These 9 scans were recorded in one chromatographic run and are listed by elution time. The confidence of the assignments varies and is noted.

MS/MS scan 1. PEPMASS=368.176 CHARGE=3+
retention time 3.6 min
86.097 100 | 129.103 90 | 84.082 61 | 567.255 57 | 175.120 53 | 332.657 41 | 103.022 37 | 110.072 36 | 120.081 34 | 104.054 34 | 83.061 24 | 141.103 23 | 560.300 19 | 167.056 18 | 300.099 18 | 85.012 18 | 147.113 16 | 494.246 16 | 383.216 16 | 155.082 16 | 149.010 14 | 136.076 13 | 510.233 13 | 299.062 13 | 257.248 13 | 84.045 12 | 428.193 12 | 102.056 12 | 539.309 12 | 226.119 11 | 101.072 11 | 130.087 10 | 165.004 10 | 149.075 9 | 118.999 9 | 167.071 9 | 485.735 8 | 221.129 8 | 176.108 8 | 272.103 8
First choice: MQSSEGVAHR selected as M+1
Assignment confidence: long shot
Alternatives: none close
Ions assigned:
86.097 100 <unknown> | 129.103 90 <unknown> | 84.082 61 <unknown> | 567.255 57 <unknown> | 175.120 53 <y(1)> | 332.657 41 <unknown> | 103.022 37 <unknown> | 110.072 36 <immonium H> | 120.081 34 <unknown> | 104.054 34 <immonium M> | 83.061 24 <unknown> | 141.103 23 <unknown> | 560.300 19 <unknown> | 167.056 18 <unknown> | 300.099 18 <unknown> | 85.012 18 <unknown> | 147.113 16 <unknown> | 494.246 16 <unknown> | 383.216 16 <y(3)> | 155.082 16 <unknown> | 149.010 14 <unknown> | 136.076 13 <unknown> | 510.233 13 <unknown> | 299.062 13 <unknown> | 257.248 13 <unknown> | 84.045 12 <immonium E-H2O> | 428.193 12 <unknown> | 102.056 12 <immonium E> | 539.309 12 <y(5)> | 226.119 11 <unknown> | 101.072 11 <immonium Q> | 130.087 10 <unknown> | 165.004 10 <unknown> | 149.075 9 <unknown> | 118.999 9 <unknown> | 167.071 9 <unknown> | 485.735 8 <y(9)++> | 221.129 8 <unknown> | 176.108 8 <unknown> | 272.103 8 <unknown>

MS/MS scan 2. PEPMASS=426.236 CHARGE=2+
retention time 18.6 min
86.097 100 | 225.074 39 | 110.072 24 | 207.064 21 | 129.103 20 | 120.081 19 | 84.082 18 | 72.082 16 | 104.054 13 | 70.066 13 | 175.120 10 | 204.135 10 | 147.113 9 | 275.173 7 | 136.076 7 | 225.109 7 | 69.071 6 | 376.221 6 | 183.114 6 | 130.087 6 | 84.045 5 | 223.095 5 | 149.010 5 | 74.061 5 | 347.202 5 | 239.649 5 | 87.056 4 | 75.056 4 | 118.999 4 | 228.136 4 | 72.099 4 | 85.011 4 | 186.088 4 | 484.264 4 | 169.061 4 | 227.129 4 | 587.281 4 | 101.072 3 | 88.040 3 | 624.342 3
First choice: INTFTAGK
Assignment confidence: likely
Alternatives: none close
Ions assigned:
86.097 100 <immonium L/I> | 225.074 39 <unknown> | 110.072 24 <unknown> | 207.064 21 <unknown> | 129.103 20 <y(1)-H2O> | 120.081 19 <immonium F> | 84.082 18 <immonium K-NH3> | 72.082 16 <unknown> | 104.054 13 <unknown> | 70.066 13 <unknown> | 175.120 10 <unknown> | 204.135 10 <y(2)> | 147.113 9 <y(1)> | 275.173 7 <y(3)> | 136.076 7 <unknown> | 225.109 7 <unknown> | 69.071 6 <unknown> | 376.221 6 <y(4)> | 183.114 6 <unknown> | 130.087 6 <y(1)-NH3> | 84.045 5 <unknown> | 223.095 5 <unknown> | 149.010 5 <unknown> | 74.061 5 <immonium T> | 347.202 5 <unknown> | 239.649 5 <unknown> | 87.056 4 <immonium N> | 75.056 4 <unknown> | 118.999 4 <unknown> | 228.136 4 <b(2)> | 72.099 4 <unknown> | 85.011 4 <unknown> | 186.088 4 <unknown> | 484.264 4 <unknown> | 169.061 4 <unknown> | 227.129 4 <unknown> | 587.281 4 <unknown> | 101.072 3 <unknown> | 88.040 3 <unknown> | 624.342 3 <y(6)>

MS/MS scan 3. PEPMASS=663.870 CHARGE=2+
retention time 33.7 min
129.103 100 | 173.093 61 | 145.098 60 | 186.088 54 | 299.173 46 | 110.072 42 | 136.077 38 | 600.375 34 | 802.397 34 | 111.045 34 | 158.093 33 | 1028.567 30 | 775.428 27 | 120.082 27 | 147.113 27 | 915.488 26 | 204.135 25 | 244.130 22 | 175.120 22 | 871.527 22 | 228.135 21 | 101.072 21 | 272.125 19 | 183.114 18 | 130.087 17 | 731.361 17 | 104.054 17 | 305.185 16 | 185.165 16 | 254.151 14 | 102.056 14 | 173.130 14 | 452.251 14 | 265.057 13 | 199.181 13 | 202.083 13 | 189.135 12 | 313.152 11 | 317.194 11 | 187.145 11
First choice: NAIILAHNYQR[Methyl]
Assignment confidence: very likely
Alternatives: none close
Explained intensity: 34%
Ions assigned:
129.103 100 <unknown> | 173.093 61 <unknown> | 145.098 60 <unknown> | 186.088 54 <b(2)> | 299.173 46 <b(3)> | 110.072 42 <immonium H> | 136.077 38 <immonium Y> | 600.375 34 <unknown> | 802.397 34 <y(6)> | 111.045 34 <unknown> | 158.093 33 <a(2)> | 1028.567 30 <y(8)> | 775.428 27 <unknown> | 120.082 27 <unknown> | 147.113 27 <unknown> | 915.488 26 <y(7)> | 204.135 25 <unknown> | 244.130 22 <unknown> | 175.120 22 <unknown> | 871.527 22 <unknown> | 228.135 21 <unknown> | 101.072 21 <immonium Q> | 272.125 19 <unknown> | 183.114 18 <unknown> | 130.087 17 <unknown> | 731.361 17 <y(5)> | 104.054 17 <unknown> | 305.185 16 <unknown> | 185.165 16 <unknown> | 254.151 14 <unknown> | 102.056 14 <unknown> | 173.130 14 <unknown> | 452.251 14 <unknown> | 265.057 13 <unknown> | 199.181 13 <unknown> | 202.083 13 <unknown> | 189.135 12 <y(1)> | 313.152 11 <unknown> | 317.194 11 <y(2)> | 187.145 11 <unknown>

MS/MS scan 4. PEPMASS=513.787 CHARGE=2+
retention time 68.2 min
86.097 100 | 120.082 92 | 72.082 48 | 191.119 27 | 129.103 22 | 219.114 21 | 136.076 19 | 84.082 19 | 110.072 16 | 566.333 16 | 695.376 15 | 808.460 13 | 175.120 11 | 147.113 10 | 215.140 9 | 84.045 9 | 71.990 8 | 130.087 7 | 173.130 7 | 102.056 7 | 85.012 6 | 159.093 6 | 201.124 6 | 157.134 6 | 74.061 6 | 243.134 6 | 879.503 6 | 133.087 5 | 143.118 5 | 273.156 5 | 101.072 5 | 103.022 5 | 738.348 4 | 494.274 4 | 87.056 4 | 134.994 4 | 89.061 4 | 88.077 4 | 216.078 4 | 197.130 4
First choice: FALEYITR[Methyl]
Assignment confidence: toss-up
Alternatives: FALE[Methyl]YITR (long shot)
The site of the modification is ambiguous.
Ions assigned (first sequence):
86.097 100 <immonium L/I> | 120.082 92 <immonium F> | 72.082 48 <unknown> | 191.119 27 <a(2)> | 129.103 22 <unknown> | 219.114 21 <b(2)> | 136.076 19 <immonium Y> | 84.082 19 <unknown> | 110.072 16 <unknown> | 566.333 16 <y(4)> | 695.376 15 <y(5)> | 808.460 13 <y(6)> | 175.120 11 <unknown> | 147.113 10 <unknown> | 215.140 9 <internal-IT> | 84.045 9 <immonium E-H2O> | 71.990 8 <unknown> | 130.087 7 <unknown> | 173.130 7 <unknown> | 102.056 7 <immonium E> | 85.012 6 <unknown> | 159.093 6 <unknown> | 201.124 6 <unknown> | 157.134 6 <unknown> | 74.061 6 <immonium T> | 243.134 6 <internal-LE> | 879.503 6 <y(7)> | 133.087 5 <unknown> | 143.118 5 <unknown> | 273.156 5 <y(2)-NH3> | 101.072 5 <unknown> | 103.022 5 <unknown> | 738.348 4 <unknown> | 494.274 4 <unknown> | 87.056 4 <unknown> | 134.994 4 <unknown> | 89.061 4 <unknown> | 88.077 4 <unknown> | 216.078 4 <unknown> | 197.130 4 <internal-IT-H2O>

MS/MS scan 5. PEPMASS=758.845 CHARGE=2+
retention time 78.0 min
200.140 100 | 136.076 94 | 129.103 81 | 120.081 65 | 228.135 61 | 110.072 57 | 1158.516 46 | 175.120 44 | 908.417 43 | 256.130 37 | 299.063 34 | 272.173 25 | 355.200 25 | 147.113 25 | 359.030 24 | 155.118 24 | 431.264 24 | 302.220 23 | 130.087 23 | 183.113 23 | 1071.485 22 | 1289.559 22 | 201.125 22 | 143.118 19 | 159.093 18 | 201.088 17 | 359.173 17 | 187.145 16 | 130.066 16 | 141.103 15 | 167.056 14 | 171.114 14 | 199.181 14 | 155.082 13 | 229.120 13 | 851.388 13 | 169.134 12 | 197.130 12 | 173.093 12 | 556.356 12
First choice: NLMSYGSSMDE[Methyl]LR
Assignment confidence: likely
Alternatives: none close
Ions assigned:
200.140 100 <a(2)> | 136.076 94 <immonium Y> | 129.103 81 <unknown> | 120.081 65 <unknown> | 228.135 61 <b(2)> | 110.072 57 <unknown> | 1158.516 46 <y(10)> | 175.120 44 <y(1)> | 908.417 43 <y(8)> | 256.130 37 <unknown> | 299.063 34 <unknown> | 272.173 25 <unknown> | 355.200 25 <unknown> | 147.113 25 <unknown> | 359.030 24 <unknown> | 155.118 24 <unknown> | 431.264 24 <y(3)> | 302.220 23 <unknown> | 130.087 23 <unknown> | 183.113 23 <unknown> | 1071.485 22 <y(9)> | 1289.559 22 <y(11)> | 201.125 22 <unknown> | 143.118 19 <unknown> | 159.093 18 <unknown> | 201.088 17 <unknown> | 359.173 17 <b(3)> | 187.145 16 <unknown> | 130.066 16 <unknown> | 141.103 15 <unknown> | 167.056 14 <unknown> | 171.114 14 <unknown> | 199.181 14 <unknown> | 155.082 13 <unknown> | 229.120 13 <unknown> | 851.388 13 <y(7)> | 169.134 12 <unknown> | 197.130 12 <unknown> | 173.093 12 <unknown> | 556.356 12 <unknown>

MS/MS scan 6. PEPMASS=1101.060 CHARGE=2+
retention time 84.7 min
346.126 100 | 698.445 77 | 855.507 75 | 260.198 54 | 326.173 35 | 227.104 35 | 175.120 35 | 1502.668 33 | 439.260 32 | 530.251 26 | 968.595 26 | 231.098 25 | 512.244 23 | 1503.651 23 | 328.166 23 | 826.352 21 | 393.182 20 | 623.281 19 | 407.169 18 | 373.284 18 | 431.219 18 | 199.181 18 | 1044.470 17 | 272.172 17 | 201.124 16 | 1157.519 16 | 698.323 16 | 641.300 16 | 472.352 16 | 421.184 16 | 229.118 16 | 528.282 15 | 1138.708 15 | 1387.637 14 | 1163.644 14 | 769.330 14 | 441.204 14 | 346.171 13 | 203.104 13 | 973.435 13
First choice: TEDIAFGATMHNVDPEVIIK selected as M+1
Assignment confidence: very likely
Alternatives: none close
Explained intensity: 55%
Ions assigned:
346.126 100 <b(3)> | 698.445 77 <y(6)> | 855.507 75 <unknown> | 260.198 54 <y(2)> | 326.173 35 <internal-PEV> | 227.104 35 <internal-PE> | 175.120 35 <unknown> | 1502.668 33 <b(14)> | 439.260 32 <internal-PEVI> | 530.251 26 <b(5)> | 968.595 26 <unknown> | 231.098 25 <b(2)> | 512.244 23 <b(5)-H2O> | 1503.651 23 <unknown> | 328.166 23 <unknown> | 826.352 21 <unknown> | 393.182 20 <unknown> | 623.281 19 <unknown> | 407.169 18 <unknown> | 373.284 18 <y(3)> | 431.219 18 <unknown> | 199.181 18 <unknown> | 1044.470 17 <unknown> | 272.172 17 <unknown> | 201.124 16 <internal-DI-CO> | 1157.519 16 <unknown> | 698.323 16 <unknown> | 641.300 16 <unknown> | 472.352 16 <y(4)> | 421.184 16 <unknown> | 229.118 16 <internal-DI> | 528.282 15 <unknown> | 1138.708 15 <unknown> | 1387.637 14 <b(13)> | 1163.644 14 <y(10)> | 769.330 14 <unknown> | 441.204 14 <b(4)-H2O> | 346.171 13 <unknown> | 203.104 13 <a(2)> | 973.435 13 <unknown>

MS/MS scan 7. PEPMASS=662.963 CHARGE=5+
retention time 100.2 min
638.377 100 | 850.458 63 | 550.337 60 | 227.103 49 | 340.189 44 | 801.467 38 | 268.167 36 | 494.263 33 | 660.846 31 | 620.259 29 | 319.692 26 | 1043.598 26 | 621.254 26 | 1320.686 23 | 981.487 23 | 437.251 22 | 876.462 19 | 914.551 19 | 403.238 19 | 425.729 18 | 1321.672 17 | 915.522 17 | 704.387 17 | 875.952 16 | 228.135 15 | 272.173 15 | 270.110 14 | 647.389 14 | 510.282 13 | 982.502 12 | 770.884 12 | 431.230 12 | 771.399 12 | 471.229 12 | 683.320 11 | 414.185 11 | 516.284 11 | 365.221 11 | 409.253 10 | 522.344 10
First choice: SVLHLPPGIEPVAFTPLGYPEIMPDPTHRK selected as M+2
Assignment confidence: very likely
Alternatives: none close
Explained intensity: 75%
Ions assigned:
638.377 100 <y(5)> | 850.458 63 <y(7)> | 550.337 60 <b(5)> | 227.103 49 <internal-EP> | 340.189 44 <internal-IEP> | 801.467 38 <b(8)> | 268.167 36 <internal-PGI> | 494.263 33 <internal-PPGIE> | 660.846 31 <y(11)++> | 620.259 29 <unknown> | 319.692 26 <y(5)++> | 1043.598 26 <b(10)> | 621.254 26 <unknown> | 1320.686 23 <y(11)> | 981.487 23 <y(8)> | 437.251 22 <b(4)> | 876.462 19 <y(15)++ isotope> | 914.551 19 <b(9)> | 403.238 19 <unknown> | 425.729 18 <y(7)++> | 1321.672 17 <unknown> | 915.522 17 <unknown> | 704.387 17 <unknown> | 875.952 16 <y(15)++> | 228.135 15 <unknown> | 272.173 15 <unknown> | 270.110 14 <unknown> | 647.389 14 <b(6)> | 510.282 13 <unknown> | 982.502 12 <unknown> | 770.884 12 <y(13)++> | 431.230 12 <internal-PLGY> | 771.399 12 <unknown> | 471.229 12 <internal-PEIM> | 683.320 11 <unknown> | 414.185 11 <unknown> | 516.284 11 <internal-PVAFT> | 365.221 11 <internal-LPPG> | 409.253 10 <unknown> | 522.344 10 <a(5)>

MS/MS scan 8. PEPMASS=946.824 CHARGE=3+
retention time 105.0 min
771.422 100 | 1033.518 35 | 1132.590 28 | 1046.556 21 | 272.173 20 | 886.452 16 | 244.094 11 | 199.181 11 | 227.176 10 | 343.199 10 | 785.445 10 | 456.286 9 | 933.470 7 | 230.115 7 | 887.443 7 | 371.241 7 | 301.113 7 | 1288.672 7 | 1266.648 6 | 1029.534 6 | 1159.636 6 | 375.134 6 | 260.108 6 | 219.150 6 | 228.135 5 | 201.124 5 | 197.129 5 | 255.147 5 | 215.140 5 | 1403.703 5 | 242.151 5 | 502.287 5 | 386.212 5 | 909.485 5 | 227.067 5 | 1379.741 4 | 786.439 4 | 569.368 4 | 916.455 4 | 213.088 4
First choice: IITQLYENALM[Oxidation]QDGVVFDPTAMVPR selected as M+1
Assignment confidence: near certain
Alternatives: none close
Explained intensity: 83%
Ions assigned:
771.422 100 <y(7)> | 1033.518 35 <y(9)> | 1132.590 28 <y(10)> | 1046.556 21 <b(9)> | 272.173 20 <y(2)> | 886.452 16 <y(8)> | 244.094 11 <internal-EN> | 199.181 11 <a(2)> | 227.176 10 <b(2)> | 343.199 10 <internal-ITQ> | 785.445 10 <unknown> | 456.286 9 <b(4)> | 933.470 7 <unknown> | 230.115 7 <internal-TQ> | 887.443 7 <y(16)-H2O++> | 371.241 7 <y(3)> | 301.113 7 <internal-QDG> | 1288.672 7 <y(12)> | 1266.648 6 <unknown> | 1029.534 6 <b(9)-NH3> | 1159.636 6 <b(10)> | 375.134 6 <unknown> | 260.108 6 <unknown> | 219.150 6 <unknown> | 228.135 5 <unknown> | 201.124 5 <unknown> | 197.129 5 <internal-VP> | 255.147 5 <y(2)-NH3> | 215.140 5 <internal-IT> | 1403.703 5 <y(13)> | 242.151 5 <internal-QL> | 502.287 5 <y(4)> | 386.212 5 <y(7)++> | 909.485 5 <unknown> | 227.067 5 <unknown> | 1379.741 4 <unknown> | 786.439 4 <unknown> | 569.368 4 <b(5)> | 916.455 4 <unknown> | 213.088 4 <internal-DP>

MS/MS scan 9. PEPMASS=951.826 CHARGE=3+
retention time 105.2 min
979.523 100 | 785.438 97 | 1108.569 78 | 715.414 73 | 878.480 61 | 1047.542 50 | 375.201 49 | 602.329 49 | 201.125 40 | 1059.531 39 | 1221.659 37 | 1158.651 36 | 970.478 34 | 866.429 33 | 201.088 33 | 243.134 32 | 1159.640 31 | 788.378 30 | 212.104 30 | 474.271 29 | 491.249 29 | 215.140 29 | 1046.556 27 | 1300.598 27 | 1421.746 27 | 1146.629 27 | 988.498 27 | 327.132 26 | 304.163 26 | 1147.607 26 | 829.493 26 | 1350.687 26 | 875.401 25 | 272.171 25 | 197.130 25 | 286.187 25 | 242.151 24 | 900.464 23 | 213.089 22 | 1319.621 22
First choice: EFFNHLSIANGSIAELETYLQVAER selected as M+2
Assignment confidence: likely
Alternatives: EFFNHLSIAN[Deamidated]GSIAELETYLQVAER selected as M+1 (long shot)
The extra dalton could be deamidation or an isotope peak.
Ions assigned (first sequence):
979.523 100 <y(8)> | 785.438 97 <unknown> | 1108.569 78 <y(9)> | 715.414 73 <y(6)> | 878.480 61 <y(7)> | 1047.542 50 <unknown> | 375.201 49 <y(3)> | 602.329 49 <y(5)> | 201.125 40 <internal-LS> | 1059.531 39 <b(9)> | 1221.659 37 <y(10)> | 1158.651 36 <unknown> | 970.478 34 <b(8)-H2O> | 866.429 33 <unknown> | 201.088 33 <internal-AE> | 243.134 32 <internal-EL> | 1159.640 31 <unknown> | 788.378 30 <b(6)> | 212.104 30 <unknown> | 474.271 29 <y(4)> | 491.249 29 <unknown> | 215.140 29 <internal-EL-CO> | 1046.556 27 <unknown> | 1300.598 27 <b(12)-NH3> | 1421.746 27 <y(12)> | 1146.629 27 <unknown> | 988.498 27 <b(8)> | 327.132 26 <unknown> | 304.163 26 <y(2)> | 1147.607 26 <unknown> | 829.493 26 <unknown> | 1350.687 26 <y(11)> | 875.401 25 <b(7)> | 272.171 25 <unknown> | 197.130 25 <unknown> | 286.187 25 <unknown> | 242.151 24 <internal-LQ> | 900.464 23 <unknown> | 213.089 22 <unknown> | 1319.621 22 <unknown>

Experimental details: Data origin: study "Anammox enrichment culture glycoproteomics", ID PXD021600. Species listed for the study: Candidatus Kuenenia stuttgartensis and Candidatus Brocadia sapporoensis. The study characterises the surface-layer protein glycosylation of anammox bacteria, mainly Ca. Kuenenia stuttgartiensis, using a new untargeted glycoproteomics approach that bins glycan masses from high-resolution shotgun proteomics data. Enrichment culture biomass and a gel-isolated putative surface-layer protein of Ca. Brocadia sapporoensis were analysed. The sample: material: enrichment culture biomass. Digestion enzyme: trypsin. Precursors were fragmented using HCD; instrument: Q Exactive.